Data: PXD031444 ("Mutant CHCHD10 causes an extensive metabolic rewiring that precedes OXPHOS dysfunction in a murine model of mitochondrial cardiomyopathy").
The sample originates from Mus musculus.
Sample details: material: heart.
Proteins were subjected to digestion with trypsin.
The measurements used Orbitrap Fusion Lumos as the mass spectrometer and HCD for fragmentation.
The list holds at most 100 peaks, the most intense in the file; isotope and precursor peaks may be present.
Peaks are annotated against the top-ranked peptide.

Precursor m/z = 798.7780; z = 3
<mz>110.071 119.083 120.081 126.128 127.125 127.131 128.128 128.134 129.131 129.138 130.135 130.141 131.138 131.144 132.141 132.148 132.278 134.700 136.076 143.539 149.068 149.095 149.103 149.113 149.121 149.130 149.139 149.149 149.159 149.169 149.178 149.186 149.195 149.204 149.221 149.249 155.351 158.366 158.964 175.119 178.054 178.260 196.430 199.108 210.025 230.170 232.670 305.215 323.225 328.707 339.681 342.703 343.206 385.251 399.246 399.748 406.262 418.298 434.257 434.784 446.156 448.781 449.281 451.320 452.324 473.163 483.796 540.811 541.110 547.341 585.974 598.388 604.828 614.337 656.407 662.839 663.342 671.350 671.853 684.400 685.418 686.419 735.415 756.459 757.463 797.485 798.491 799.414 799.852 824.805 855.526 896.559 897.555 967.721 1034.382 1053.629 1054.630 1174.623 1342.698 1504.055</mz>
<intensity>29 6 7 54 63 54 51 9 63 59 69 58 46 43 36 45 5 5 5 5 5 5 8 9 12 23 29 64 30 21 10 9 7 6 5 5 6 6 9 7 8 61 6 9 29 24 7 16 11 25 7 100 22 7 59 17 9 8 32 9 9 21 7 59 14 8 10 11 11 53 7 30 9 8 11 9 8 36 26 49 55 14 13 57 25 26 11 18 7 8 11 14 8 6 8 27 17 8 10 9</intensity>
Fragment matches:
y1 +K(+304.21)	451.320
y2 +F	598.388
y3 +S	685.418
y4 +A	756.459
y5 +V	855.526
y7 +PT	1053.629
b1 +(+304.21)-E	434.257
b2 +I	547.341
b3 +H	684.400
b3^2	342.703
b4^2 +L	399.246
b5 +V	896.559
b5^2	448.781
b9^2	671.350
b8-H2O^2	604.828
b9-NH3^2	662.839
a1	406.262
a3	656.407
internal PT	199.108
imm H	110.071
imm F	120.081
tag ion	305.215
reporter ion	126.128
reporter ion	127.125
reporter ion	127.131
reporter ion	128.128
reporter ion	128.134
reporter ion	129.131
reporter ion	129.138
reporter ion	130.135
reporter ion	130.141
reporter ion	131.138
reporter ion	131.144
reporter ion	132.141
reporter ion	132.148
b3^2+i	343.206
b4^2+i	399.748
b5^2+i	449.281
y1+i	452.324
b9-NH3^2+i	663.342
b9^2+i	671.853
y3+i	686.419
y4+i	757.463
b5+i	897.555
y7+i	1054.630
Proposed peptides: {"(+304.21)-EIHLVSNEDPTVASFK(+304.21)": 0.99}
Modifications: a TMTpro tag on the N-terminus and a TMTpro tag on K16
Monoisotopic mass: 2393.3088 Da
Precursor mass error: +1.4 ppm
Cleavages seen: 11 of 15
From protein: Protein mono-ADP-ribosyltransferase PARP9 (Parp9, Q8CAS9)
Residues the ladder does not order: S6-D9, P10-T11